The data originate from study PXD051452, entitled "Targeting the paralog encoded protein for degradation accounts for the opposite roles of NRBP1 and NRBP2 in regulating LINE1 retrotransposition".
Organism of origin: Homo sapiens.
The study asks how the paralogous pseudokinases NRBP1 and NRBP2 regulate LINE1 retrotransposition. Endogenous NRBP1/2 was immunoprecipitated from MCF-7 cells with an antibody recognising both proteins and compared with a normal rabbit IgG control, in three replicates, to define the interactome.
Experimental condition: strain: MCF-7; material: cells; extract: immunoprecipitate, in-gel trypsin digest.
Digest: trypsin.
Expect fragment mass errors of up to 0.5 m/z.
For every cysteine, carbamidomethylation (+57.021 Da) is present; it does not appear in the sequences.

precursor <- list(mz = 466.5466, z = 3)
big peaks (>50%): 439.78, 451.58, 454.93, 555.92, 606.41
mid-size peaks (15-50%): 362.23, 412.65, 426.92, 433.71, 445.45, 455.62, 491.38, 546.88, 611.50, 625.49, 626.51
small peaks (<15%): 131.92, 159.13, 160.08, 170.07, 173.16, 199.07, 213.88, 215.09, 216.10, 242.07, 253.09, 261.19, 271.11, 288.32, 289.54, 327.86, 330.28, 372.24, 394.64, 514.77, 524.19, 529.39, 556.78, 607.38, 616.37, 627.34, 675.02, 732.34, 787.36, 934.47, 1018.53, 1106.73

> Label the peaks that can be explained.
m/z 362.23: y6^2+
m/z 242.07: y6^3+
m/z 426.92: y7^2+ +E
m/z 491.38: y8^2+ +E
m/z 327.86: y8^3+
m/z 555.92: y9^2+ +E
m/z 606.41: y10^2+ +T
m/z 288.32: b2 +WT
m/z 626.51: b10^2+
m/z 546.88: y9-H2O^2+

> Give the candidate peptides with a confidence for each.
WTEEEM(ox)ETAKK
Certainty: 99%